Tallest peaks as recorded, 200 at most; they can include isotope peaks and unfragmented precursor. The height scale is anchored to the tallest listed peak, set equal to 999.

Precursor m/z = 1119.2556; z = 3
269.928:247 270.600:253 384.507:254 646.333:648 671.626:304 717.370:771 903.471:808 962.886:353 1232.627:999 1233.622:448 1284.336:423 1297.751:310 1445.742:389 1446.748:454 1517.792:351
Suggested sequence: LKPPFPAAVGLFGC[Carbamidomethyl]PSTVANVETVSVAPTIC[Carbamidomethyl]R (low, 60%)
Neutral mass: 3354.745 Da
Fragment ions:
646.33 → y5
717.37 → y6
903.47 → y8
1232.63 → y11
1233.62 → y11 iso1
1445.74 → y13
1446.75 → y13 iso1

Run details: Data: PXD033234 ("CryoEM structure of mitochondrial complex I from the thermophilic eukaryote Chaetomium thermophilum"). The sample was prepared from Thermochaetoides thermophila. Conditions of this sample: material: purified mitochondrial complex I. Digestion protease: trypsin. Mass spectrometer Orbitrap Fusion Lumos, fragmentation HCD.